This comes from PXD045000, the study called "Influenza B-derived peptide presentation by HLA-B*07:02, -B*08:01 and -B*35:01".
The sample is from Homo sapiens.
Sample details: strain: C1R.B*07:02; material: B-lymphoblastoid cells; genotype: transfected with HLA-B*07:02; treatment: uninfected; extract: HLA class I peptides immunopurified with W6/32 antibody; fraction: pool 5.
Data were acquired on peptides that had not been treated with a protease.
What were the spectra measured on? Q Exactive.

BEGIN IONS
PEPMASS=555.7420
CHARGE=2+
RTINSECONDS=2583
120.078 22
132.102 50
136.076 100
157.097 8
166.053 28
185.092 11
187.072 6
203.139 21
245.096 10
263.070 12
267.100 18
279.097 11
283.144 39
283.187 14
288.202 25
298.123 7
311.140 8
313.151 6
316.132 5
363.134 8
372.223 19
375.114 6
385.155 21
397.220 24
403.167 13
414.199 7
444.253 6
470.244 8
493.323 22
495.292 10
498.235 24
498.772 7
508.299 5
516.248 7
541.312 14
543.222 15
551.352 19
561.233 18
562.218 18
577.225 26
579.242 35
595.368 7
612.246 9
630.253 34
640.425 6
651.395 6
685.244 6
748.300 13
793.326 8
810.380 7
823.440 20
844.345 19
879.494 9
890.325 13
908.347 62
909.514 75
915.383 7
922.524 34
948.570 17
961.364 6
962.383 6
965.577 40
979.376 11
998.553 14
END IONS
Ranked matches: {"SPM[Oxidation]PNSYDAL": "95%"}
Modified residues: oxidation on M3 | Monoisotopic mass: 1109.4699 Da | Cleavages seen: 6 of 9 | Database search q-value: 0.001 | From protein: Protein transport protein Sec24B (SEC24B, O95487) | Position in protein: 400-409
Ions assigned: 132.102 [y1+]; 136.076 [imm(Y)]; 157.097 [a2+]; 185.092 [b2+]; 203.139 [y2+]; 543.222 [b5+]; 577.225 [int. PNSYD]; 612.246 [b6-H2O+]; 630.253 [b6+]; 793.326 [b7+]; 844.345 [b8-CH4SO+]; 890.325 [b8-H2O+]; 908.347 [b8+]; 915.383 [b9-CH4SO+]; 961.364 [b9-H2O+]; 979.376 [b9+]